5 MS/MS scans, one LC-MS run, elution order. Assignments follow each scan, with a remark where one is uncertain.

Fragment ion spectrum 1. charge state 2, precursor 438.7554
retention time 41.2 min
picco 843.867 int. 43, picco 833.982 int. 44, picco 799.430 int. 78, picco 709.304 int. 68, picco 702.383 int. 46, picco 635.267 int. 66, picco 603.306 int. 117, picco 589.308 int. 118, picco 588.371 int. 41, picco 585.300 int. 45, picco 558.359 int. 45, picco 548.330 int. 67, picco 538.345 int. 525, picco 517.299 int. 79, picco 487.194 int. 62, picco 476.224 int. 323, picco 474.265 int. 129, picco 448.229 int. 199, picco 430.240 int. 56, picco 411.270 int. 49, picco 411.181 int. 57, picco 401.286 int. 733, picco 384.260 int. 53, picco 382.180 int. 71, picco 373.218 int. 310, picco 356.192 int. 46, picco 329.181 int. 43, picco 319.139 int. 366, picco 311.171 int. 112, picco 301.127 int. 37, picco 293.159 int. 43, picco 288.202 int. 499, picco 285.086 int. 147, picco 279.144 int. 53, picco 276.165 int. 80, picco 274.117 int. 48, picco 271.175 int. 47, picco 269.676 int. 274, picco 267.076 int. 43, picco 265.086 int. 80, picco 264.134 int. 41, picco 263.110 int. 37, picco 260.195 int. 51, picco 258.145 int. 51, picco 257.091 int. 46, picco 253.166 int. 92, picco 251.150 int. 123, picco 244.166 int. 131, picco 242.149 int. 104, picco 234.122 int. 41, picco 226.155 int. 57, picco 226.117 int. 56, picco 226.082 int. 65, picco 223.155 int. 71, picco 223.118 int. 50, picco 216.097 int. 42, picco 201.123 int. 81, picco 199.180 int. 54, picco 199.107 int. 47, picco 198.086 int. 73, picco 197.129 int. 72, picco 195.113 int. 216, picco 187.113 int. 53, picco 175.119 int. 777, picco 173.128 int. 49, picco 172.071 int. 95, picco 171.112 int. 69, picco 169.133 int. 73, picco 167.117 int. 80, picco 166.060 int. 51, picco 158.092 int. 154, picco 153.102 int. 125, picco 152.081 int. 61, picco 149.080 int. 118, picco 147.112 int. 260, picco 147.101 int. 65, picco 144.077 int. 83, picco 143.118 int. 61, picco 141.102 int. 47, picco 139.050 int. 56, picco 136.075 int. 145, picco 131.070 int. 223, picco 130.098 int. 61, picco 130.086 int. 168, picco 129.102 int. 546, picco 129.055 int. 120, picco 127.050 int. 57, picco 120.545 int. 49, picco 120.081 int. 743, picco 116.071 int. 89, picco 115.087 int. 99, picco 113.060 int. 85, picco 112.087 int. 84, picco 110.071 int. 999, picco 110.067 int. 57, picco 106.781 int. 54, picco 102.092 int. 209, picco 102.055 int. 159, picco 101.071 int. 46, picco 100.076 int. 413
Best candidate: QN[Ammonia-loss]IHLIR
Assignment confidence: 0.35
Other candidates: Q[Ammonia-loss]NIHLIR - 0.25
Too few site-determining ions to place the modification firmly.
Identified fragments (top candidate): a1 at 101.071, immonium H at 110.071, immonium R-NH3 at 112.087, y1-NH3 at 158.092, y1 at 175.119, a2 at 198.086, b2 at 226.082, y4++ at 269.676, y2-NH3 at 271.175, y2 at 288.202, a3 at 311.171, y3-NH3 at 384.260, y3 at 401.286, precursor-NH3++ at 430.240, a4 at 448.229, b4 at 476.224, y4 at 538.345, b5 at 589.308

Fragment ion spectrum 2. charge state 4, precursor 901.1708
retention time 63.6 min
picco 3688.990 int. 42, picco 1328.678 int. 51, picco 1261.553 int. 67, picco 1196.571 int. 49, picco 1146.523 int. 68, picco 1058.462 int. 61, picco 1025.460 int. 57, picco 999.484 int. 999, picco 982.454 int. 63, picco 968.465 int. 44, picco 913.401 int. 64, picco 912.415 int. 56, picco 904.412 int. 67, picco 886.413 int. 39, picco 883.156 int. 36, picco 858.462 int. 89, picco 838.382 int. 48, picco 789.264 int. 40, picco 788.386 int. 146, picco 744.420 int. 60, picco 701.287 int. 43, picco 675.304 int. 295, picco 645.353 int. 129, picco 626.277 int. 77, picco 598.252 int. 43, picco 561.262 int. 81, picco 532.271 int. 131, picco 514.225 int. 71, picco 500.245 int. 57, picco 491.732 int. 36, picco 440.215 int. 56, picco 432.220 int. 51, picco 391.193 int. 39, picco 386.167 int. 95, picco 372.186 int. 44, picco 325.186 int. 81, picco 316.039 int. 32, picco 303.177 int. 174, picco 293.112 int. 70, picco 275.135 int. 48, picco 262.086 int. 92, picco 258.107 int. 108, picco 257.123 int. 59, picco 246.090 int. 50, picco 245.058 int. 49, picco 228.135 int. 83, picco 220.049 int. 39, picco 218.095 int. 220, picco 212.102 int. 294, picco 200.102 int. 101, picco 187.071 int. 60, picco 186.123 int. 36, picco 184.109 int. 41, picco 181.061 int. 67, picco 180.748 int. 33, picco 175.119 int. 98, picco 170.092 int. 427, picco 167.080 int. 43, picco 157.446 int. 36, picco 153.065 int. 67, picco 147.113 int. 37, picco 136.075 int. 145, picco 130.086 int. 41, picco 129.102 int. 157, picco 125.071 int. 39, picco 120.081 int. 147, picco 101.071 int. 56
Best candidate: ADAQQN[Deamidated]KFN[Deamidated]KDQQSAFYEILNM[Oxidation]PNLNEEQR
Assignment confidence: 0.25
Other candidates: ADAQQN[Deamidated]KFNKDQQSAFYEILN[Deamidated]M[Oxidation]PNLNEEQR - 0.20; ADAQQN[Deamidated]KFNKDQQ[Deamidated]SAFYEILNM[Oxidation]PNLNEEQR - 0.20; ADAQQN[Deamidated]KFNKDQ[Deamidated]QSAFYEILNM[Oxidation]PNLNEEQR - 0.15
Too few site-determining ions to place the modification firmly.
Identified fragments (top candidate): immonium Q at 101.071, immonium F at 120.081, immonium Y at 136.075, y1 at 175.119, int. PN-CO at 184.109, b2 at 187.071, int. AQ at 200.102, int. PN at 212.102, int. LN at 228.135, int. QQ at 257.123, b3 at 258.107, int. NM[Oxidation] at 262.086, int. YE at 293.112, y2 at 303.177, int. PNL at 325.186, int. QN[Deamidated]K at 372.186, b4 at 386.167, y3 at 432.220, y8-NH3++ at 491.732, y8++ at 500.245, b5 at 514.225, y4 at 561.262, y5 at 675.304, y6 at 788.386, b8-H2O at 886.413, b8 at 904.412, b16++ at 912.415, y8-NH3 at 982.454, y8 at 999.484, b18++ at 1058.462, y9 at 1146.523, y10-CH4SO at 1196.571

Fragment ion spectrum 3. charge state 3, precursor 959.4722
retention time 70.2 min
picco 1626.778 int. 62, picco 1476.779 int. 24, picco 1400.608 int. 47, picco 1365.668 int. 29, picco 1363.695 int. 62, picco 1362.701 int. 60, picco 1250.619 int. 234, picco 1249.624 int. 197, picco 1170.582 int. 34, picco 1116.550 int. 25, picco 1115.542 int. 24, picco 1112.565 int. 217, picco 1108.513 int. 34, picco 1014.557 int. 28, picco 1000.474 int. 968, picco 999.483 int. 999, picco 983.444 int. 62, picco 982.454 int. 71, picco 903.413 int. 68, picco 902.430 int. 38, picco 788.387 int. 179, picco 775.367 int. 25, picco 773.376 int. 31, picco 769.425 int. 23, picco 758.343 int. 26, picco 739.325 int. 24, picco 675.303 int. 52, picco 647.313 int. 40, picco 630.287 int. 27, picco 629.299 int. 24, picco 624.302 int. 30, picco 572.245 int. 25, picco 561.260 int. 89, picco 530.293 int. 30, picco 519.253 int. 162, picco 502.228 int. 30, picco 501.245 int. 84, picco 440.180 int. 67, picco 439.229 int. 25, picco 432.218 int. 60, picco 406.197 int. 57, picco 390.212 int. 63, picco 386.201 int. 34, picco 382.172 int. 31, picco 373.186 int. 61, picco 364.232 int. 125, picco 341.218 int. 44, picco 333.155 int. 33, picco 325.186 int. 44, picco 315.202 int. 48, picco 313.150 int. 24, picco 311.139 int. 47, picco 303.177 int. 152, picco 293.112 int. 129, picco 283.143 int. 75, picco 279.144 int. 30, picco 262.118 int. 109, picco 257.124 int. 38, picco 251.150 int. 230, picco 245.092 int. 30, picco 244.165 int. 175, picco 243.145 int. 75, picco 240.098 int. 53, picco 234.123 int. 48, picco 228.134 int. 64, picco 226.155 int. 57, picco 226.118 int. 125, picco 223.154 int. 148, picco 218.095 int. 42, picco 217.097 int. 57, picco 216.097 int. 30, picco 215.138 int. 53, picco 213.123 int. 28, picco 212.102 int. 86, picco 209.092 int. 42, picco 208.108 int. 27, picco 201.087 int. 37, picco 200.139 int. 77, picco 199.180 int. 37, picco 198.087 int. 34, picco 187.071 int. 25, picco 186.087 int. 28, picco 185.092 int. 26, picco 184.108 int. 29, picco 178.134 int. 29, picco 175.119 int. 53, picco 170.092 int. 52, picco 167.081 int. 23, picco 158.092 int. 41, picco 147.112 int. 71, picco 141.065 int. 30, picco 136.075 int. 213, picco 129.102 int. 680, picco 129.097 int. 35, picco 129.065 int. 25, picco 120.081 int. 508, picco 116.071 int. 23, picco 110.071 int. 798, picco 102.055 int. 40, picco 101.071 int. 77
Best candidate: FNKEQQN[Deamidated]AFYEILHLPNLNEEQR at M+1
Assignment confidence: 0.80
Other candidates: FNKEQQN[Deamidated]AFYEILHLPN[Deamidated]LNEEQR - 0.05
The extra dalton could be deamidation or an isotope peak.
Identified fragments (top candidate): immonium Q at 101.071, immonium E at 102.055, immonium H at 110.071, immonium F at 120.081, immonium Y at 136.075, y1-NH3 at 158.092, y1 at 175.119, int. PN-CO at 184.108, int. N[Deamidated]A at 187.071, int. NL-CO at 200.139, int. PN at 212.102, int. LH-CO at 223.154, int. NL at 228.134, a2 at 234.123, int. NK at 243.145, b2-NH3 at 245.092, int. LH at 251.150, int. QQ at 257.124, b2 at 262.118, int. FY-CO at 283.143, int. YE at 293.112, y2 at 303.177, int. FY at 311.139, int. LPN at 325.186, int. ILH at 364.232, b3-NH3 at 373.186, int. KEQ at 386.201, b3 at 390.212, int. YEI at 406.197, y3 at 432.218, int. PNLN at 439.229, int. FYE at 440.180, b4-H2O at 501.245, b4-NH3 at 502.228, b4 at 519.253, y4 at 561.260, b5-H2O at 629.299, b5-NH3 at 630.287, b5 at 647.313, y5 at 675.303, b6-NH3 at 758.343, b6 at 775.367, y6 at 788.387, y7 at 902.430, y8-NH3 at 982.454, y8 at 999.483, y9 at 1112.565, y10 at 1249.624, y10 isotope at 1250.619, y11 at 1362.701, y11 isotope at 1363.695, b11 at 1400.608, b13 at 1626.778

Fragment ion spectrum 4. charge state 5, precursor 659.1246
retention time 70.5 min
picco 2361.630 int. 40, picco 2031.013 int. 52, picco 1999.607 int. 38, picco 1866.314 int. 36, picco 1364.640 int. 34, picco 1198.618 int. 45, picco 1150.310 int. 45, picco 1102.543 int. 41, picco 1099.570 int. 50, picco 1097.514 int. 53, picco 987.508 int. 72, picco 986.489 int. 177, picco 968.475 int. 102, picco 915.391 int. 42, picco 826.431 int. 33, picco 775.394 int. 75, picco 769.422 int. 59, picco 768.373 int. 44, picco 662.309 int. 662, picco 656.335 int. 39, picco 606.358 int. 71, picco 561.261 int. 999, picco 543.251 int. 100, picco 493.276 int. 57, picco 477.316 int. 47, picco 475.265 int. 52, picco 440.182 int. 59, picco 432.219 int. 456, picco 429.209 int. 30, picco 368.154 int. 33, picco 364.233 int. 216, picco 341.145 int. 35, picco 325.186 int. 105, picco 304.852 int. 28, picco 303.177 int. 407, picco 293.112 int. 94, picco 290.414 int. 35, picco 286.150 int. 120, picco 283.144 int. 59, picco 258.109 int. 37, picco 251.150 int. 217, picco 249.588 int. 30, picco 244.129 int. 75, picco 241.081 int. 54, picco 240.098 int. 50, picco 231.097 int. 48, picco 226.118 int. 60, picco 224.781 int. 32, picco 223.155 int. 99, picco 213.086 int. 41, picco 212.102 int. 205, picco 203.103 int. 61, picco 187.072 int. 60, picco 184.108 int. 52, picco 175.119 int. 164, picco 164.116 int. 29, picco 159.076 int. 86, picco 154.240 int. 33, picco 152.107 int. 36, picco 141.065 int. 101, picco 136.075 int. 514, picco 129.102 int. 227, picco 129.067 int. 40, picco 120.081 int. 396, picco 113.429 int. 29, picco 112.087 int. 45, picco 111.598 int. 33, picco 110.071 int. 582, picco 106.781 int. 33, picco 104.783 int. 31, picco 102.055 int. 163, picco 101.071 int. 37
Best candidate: ADNKFN[Deamidated]KEQQN[Deamidated]AFYEILHLPNLTEEQR
Assignment confidence: 0.20
Other candidates: ADNKFNKEQQ[Deamidated]N[Deamidated]AFYEILHLPNLTEEQR - 0.15; ADNKFNKEQ[Deamidated]QN[Deamidated]AFYEILHLPNLTEEQR - 0.15; ADNKFN[Deamidated]KEQQ[Deamidated]NAFYEILHLPNLTEEQR - 0.05
Too few site-determining ions to place the modification firmly.
Identified fragments (top candidate): immonium Q at 101.071, immonium E at 102.055, immonium H at 110.071, immonium R-NH3 at 112.087, immonium F at 120.081, immonium Y at 136.075, a2 at 159.076, y1 at 175.119, int. PN-CO at 184.108, b2 at 187.072, int. TE-CO at 203.103, int. PN at 212.102, int. TE-H2O at 213.086, int. LH-CO at 223.155, int. TE at 231.097, int. EQ-H2O at 240.098, int. N[Deamidated]K at 244.129, int. LH at 251.150, int. EQ at 258.109, y2-NH3 at 286.150, int. YE at 293.112, y2 at 303.177, int. LPN at 325.186, int. ILH at 364.233, b4 at 429.209, y3 at 432.219, int. FYE at 440.182, int. ILHL at 477.316, int. EILH at 493.276, y4-H2O at 543.251, y4 at 561.261, y5 at 662.309, y6 at 775.394, y8-H2O at 968.475, y8 at 986.489, y9 at 1099.570

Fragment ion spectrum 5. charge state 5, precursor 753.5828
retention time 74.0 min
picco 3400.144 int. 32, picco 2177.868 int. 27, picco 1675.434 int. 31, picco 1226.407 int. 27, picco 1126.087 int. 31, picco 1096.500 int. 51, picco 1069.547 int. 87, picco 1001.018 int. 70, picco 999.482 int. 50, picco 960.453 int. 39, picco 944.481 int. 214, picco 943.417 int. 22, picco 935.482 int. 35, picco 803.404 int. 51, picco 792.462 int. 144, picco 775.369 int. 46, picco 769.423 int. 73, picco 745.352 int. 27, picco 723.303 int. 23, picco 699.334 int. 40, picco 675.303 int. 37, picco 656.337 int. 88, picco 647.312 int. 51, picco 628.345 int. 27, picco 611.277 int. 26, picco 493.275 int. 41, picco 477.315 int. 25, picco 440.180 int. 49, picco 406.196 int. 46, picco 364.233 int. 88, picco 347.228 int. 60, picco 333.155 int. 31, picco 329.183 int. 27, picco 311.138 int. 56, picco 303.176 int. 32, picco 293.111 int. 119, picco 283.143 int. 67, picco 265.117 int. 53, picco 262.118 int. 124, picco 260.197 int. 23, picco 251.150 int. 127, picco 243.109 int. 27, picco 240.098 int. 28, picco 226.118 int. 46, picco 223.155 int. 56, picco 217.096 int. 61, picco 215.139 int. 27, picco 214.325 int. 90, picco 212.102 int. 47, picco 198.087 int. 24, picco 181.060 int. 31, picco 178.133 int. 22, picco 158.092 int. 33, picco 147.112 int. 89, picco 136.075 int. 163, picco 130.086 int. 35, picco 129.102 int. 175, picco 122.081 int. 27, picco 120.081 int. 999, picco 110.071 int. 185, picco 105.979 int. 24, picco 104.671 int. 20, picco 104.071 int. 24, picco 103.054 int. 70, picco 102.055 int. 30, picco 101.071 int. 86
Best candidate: FNKEQQNAFYEILHLPN[Deamidated]LNEEQRNGFIQSLK at M+1
Assignment confidence: 0.80
Other candidates: FNKEQQN[Deamidated]AFYEILHLPNLNEEQRN[Deamidated]GFIQSLK - 0.05
Identified fragments (top candidate): immonium Q at 101.071, immonium E at 102.055, immonium H at 110.071, immonium F at 120.081, y1-H2O at 129.102, y1-NH3 at 130.086, immonium Y at 136.075, y1 at 147.112, int. LH-CO at 223.155, int. QN at 243.109, int. LH at 251.150, y2 at 260.197, b2 at 262.118, int. YE-CO at 265.117, int. FY-CO at 283.143, int. YE at 293.111, int. FY at 311.138, int. IQS at 329.183, int. NAF at 333.155, y3 at 347.228, int. ILH at 364.233, int. YEI at 406.196, int. FYE at 440.180, int. ILHL at 477.315, int. EILH at 493.275, b5 at 647.312, b6 at 775.369, y7 at 792.462, y16-H2O++ at 935.482, b8-NH3 at 943.417, y16++ at 944.481, b8 at 960.453, y17++ at 1001.018, y18++ at 1069.547, y19++ at 1126.087

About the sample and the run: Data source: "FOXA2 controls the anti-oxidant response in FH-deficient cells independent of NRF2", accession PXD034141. The sample comes from Mus musculus. The sample: strain: Fh1-/- clone 1 cell line; material: cells; genotype: Fh1 knockout; treatment: normal IgG pull-down; time: 48 hours culture; extract: RIME immunoprecipitation, on-bead tryptic digest. Proteolysis: trypsin. Spectra from Q Exactive HF, fragmentation method HCD.